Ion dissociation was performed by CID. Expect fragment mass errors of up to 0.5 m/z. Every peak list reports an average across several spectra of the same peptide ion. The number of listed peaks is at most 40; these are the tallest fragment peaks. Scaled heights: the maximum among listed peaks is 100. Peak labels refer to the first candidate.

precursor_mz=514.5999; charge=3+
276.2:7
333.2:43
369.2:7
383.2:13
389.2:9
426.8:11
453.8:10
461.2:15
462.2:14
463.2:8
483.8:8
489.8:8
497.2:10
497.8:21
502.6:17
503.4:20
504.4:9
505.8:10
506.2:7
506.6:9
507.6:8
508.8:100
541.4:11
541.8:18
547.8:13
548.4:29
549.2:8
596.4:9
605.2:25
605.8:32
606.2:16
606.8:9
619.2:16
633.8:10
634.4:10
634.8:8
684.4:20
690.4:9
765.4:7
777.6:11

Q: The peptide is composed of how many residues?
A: Length: 14 residues.

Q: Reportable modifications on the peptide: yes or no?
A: Yes, it has carbamidomethylation on C4.

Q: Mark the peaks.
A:
- 276.2: y2 +TR
- 333.2: y3 +G
- 461.2: y4 +Q
- 548.4: y5 +S
- 619.2: y6 +A
- 690.4: y7 +A
- 389.2: y8^2 +S
- 765.4: b6
- 383.2: b6^2
- 426.8: b7^2 +S
- 497.8: b9^2 +AA
- 541.4: b10^2 +S
- 605.8: b11^2 +Q
- 633.8: b12^2 +G
- 684.4: b13^2 +T
- 506.2: b4-18
- 596.4: b11-18^2
- 508.8: precursor-18^3

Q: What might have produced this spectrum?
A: LHLC(+57.02)QISAASQGTR, probability 0.99

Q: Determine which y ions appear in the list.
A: y2, y3, y4, y5, y6, y7 and y8.

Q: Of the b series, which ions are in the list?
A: b6, b7, b9, b10, b11, b12 and b13.